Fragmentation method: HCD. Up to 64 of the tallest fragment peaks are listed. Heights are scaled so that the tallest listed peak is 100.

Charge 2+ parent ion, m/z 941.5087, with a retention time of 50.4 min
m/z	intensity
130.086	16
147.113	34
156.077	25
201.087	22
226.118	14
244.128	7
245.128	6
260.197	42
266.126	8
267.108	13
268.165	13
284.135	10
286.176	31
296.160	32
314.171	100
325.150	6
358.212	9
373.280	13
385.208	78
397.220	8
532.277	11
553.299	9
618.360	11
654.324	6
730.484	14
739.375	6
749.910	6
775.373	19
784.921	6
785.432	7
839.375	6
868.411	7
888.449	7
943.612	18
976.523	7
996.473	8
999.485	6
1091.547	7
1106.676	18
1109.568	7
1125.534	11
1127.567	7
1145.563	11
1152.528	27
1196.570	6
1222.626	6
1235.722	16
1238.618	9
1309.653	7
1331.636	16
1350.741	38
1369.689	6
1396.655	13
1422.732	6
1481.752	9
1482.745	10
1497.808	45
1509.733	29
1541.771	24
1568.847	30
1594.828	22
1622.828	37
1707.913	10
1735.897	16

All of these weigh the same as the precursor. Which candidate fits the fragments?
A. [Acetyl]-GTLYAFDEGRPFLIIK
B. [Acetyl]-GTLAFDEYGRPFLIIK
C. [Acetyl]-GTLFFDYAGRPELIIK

Answer: B

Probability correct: 0.99
Marked peaks: 130.086 [y1-NH3] | 147.113 [y1] | 201.087 [b2] | 245.128 [internal PF] | 260.197 [y2] | 286.176 [a3] | 296.160 [b3-H2O] | 314.171 [b3] | 358.212 [internal PFL] | 373.280 [y3] | 385.208 [b4] | 532.277 [b5] | 618.360 [y10^2] | 730.484 [y6] | 784.921 [y13^2] | 943.612 [y8] | 1106.676 [y9] | 1152.528 [b10] | 1235.722 [y10] | 1350.741 [y11] | 1396.655 [b12] | 1497.808 [y12] | 1509.733 [b13] | 1568.847 [y13] | 1594.828 [a14] | 1622.828 [b14] | 1707.913 [a15] | 1735.897 [b15]